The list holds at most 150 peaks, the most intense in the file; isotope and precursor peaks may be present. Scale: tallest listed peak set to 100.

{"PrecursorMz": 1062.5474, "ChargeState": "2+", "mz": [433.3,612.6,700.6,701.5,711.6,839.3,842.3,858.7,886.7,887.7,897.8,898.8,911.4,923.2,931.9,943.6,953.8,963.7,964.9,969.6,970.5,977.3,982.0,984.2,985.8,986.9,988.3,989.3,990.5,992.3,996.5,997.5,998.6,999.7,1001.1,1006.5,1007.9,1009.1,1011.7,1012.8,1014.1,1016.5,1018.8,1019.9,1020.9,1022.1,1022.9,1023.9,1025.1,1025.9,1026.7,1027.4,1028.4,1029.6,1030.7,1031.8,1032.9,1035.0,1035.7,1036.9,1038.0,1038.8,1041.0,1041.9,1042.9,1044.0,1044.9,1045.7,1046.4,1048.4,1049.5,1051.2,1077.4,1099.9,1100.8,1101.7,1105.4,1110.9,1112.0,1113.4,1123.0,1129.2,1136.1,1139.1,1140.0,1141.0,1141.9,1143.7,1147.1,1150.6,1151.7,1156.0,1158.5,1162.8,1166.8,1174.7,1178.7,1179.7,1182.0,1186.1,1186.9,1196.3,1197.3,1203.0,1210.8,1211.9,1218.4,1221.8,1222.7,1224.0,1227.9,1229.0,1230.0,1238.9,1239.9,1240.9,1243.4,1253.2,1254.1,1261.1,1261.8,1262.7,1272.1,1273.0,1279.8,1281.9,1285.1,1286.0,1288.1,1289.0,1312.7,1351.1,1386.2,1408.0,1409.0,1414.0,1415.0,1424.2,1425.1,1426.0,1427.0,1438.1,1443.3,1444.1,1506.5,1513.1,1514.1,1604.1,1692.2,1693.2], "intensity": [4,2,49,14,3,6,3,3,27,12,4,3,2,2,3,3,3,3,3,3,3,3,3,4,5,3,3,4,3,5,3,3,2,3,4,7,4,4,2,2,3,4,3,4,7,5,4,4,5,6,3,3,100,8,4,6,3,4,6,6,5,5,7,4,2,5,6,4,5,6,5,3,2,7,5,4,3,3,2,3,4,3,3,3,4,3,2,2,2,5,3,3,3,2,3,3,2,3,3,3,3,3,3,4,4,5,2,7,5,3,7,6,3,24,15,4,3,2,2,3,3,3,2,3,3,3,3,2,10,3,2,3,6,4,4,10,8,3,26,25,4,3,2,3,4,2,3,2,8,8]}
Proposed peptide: AQIVAEVWQNVWPAVEER - 0.90
Elemental formula: C97H146N26O28; Monoisotopic mass: 2123.0800 Da; Intensity explained: 35%; Cleavages seen: 8 of 17; Protein's organism: Selaginella moellendorffii; Neutral mass: 2123.080 Da; Order not fixed by the main ion series: A1-E6, P13-V15, E16-R18
Fragment ions: 700.6: y6, 886.7: y7 +W, 985.8: y8 +V, 1099.9: y9 +N, 1227.9: y10 +Q, 1414.0: y11 +W, 1513.1: y12 +V, 612.6: b6, 711.6: b7 +V, 1238.9: b11, 1425.1: b12 +W, 1692.2: b15 +PAV, 1007.9: b9-H2O, 1221.8: b11-NH3, 1408.0: b12-NH3, 701.5: y6 isotope, 887.7: y7 isotope, 986.9: y8 isotope, 1100.8: y9 isotope, 1222.7: b11-NH3 isotope, 1229.0: y10 isotope, 1239.9: b11 isotope, 1409.0: b12-NH3 isotope, 1415.0: y11 isotope, 1426.0: b12 isotope, 1514.1: y12 isotope, 1693.2: b15 isotope

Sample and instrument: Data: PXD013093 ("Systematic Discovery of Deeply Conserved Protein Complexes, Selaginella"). The sample was taken from Selaginella moellendorffii. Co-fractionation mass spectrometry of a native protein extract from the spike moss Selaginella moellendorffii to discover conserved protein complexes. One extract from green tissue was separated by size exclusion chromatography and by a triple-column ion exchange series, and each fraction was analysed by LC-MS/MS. Conditions of this sample: run type: fraction series; material: green tissue; extract: native protein extract, size exclusion chromatography; fraction: SEC fraction 23. Cleavage enzyme: trypsin. Which instrument? Orbitrap Fusion Lumos. Fragment masses are of low resolution, good to about 0.5 m/z.